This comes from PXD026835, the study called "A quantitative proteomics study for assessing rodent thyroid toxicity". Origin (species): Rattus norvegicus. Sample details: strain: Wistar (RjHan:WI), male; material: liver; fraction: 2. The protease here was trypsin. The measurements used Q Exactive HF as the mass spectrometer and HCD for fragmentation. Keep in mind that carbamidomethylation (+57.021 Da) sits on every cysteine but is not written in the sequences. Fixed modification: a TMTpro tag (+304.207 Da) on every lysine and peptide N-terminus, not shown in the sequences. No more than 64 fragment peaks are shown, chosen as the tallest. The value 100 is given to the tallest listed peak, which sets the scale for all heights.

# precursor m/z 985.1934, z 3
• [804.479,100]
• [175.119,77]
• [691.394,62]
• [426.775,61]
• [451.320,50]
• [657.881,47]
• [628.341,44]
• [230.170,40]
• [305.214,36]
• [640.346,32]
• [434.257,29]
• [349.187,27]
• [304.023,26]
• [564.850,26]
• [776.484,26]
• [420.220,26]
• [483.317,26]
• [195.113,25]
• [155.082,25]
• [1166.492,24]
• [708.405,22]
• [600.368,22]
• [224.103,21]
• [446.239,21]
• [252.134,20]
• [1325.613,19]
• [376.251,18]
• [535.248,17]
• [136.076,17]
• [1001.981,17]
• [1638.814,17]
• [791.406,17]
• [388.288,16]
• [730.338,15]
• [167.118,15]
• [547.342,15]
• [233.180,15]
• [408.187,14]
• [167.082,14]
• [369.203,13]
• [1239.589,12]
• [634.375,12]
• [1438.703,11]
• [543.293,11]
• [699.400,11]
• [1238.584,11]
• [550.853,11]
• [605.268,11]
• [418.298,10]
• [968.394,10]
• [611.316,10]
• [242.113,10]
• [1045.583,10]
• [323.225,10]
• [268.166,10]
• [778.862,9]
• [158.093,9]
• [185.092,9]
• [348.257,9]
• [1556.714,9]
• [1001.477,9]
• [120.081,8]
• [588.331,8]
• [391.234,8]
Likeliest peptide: KDLYANTVLSGGSTM(+15.99)YPGIADR, good
Elemental formula: C117[13C]14H211N29[15N]4O41S
Mass error: +2.4 ppm
Matched intensity: 26%
Backbone bonds with an ion: 7 of 21
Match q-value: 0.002
Organism: Rattus norvegicus
Neutral mass: 2952.558 Da
Marked peaks: 136.076 = imm Y, 158.093 = y1-NH3, 175.119 = y1, 268.166 = internal-PGI, 305.214 = tag ion, 426.775 = b2++, 483.317 = b3++, 564.850 = b4++, 600.368 = b5++, 611.316 = y6-NH3, 628.341 = y6, 699.400 = b7-NH3++, 791.406 = y7